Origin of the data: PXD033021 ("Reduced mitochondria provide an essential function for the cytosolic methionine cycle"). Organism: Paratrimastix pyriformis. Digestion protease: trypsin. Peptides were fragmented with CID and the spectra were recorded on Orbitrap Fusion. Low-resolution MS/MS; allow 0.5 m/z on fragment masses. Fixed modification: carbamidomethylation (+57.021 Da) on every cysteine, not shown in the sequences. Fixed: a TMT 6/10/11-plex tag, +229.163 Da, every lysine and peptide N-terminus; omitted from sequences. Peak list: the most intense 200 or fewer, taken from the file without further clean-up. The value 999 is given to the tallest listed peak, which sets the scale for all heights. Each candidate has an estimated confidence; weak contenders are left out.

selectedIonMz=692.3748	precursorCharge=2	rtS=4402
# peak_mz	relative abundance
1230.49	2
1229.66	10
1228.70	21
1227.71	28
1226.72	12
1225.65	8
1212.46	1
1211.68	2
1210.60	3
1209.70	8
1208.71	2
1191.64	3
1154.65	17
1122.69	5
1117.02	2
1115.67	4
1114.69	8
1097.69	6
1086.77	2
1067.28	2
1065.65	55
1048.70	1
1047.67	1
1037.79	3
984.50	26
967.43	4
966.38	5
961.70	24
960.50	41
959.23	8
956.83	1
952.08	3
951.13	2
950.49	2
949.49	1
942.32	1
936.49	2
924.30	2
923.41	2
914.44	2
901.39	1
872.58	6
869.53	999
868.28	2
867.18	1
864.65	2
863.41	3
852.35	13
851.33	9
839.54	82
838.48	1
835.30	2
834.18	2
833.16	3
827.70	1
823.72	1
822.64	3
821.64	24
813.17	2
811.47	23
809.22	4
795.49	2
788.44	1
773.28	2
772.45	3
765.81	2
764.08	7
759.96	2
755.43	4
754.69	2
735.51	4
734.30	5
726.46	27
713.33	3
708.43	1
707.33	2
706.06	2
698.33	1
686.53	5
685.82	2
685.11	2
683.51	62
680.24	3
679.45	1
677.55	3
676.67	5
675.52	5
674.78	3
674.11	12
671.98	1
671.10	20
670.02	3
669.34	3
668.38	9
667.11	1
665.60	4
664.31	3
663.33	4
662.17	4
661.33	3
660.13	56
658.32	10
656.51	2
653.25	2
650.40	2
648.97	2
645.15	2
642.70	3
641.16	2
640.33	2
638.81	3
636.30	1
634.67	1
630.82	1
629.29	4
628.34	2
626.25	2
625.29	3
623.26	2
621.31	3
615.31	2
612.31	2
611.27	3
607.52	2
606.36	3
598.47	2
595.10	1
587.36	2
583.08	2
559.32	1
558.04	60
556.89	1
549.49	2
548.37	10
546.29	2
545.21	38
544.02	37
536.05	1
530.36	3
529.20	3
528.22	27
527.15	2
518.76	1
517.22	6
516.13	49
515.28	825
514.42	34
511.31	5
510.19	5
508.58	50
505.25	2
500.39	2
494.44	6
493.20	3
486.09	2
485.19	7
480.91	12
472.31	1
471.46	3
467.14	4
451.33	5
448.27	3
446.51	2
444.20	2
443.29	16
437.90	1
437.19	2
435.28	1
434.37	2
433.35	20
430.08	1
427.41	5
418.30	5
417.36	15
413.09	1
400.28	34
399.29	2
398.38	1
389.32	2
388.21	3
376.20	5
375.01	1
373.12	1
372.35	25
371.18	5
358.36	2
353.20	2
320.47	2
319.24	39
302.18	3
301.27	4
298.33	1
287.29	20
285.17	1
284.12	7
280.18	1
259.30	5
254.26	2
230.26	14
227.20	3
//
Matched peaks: 319.24 (y_3+ +GSR); 545.21 (y_5+ +PE); 869.53 (y_8+ +PNL); 984.50 (y_9+ +D); 400.28 (b_2+ +GI); 515.28 (b_3+ +D); 726.46 (b_5+ +PN); 839.54 (b_6+ +L); 1065.65 (b_8+ +PE); 528.22 (y_5-NH3+); 821.64 (b_6-H2O+); 372.35 (a_2+); 811.47 (a_6+); 683.51 (parent-H2O++); 516.13 (b_3+ isotope); 529.20 (y_5-NH3+ isotope); 546.29 (y_5+ isotope); 822.64 (b_6-H2O+ isotope)
Suggested sequence: GIDPNLPEGSR - almost certain, 99%
PTMs: only the fixed ones; Formula: C56[13C]4H99N16[15N]O20; Precursor mass error: -0.5 ppm; Explained intensity: 70%; Backbone bonds with an ion: 5 of 10; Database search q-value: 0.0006; Taxon: Paratrimastix pyriformis; Observed mass: 1382.735 Da; Order not shown by the fragments: G1-I2, P4-N5, P7-E8, G9-R11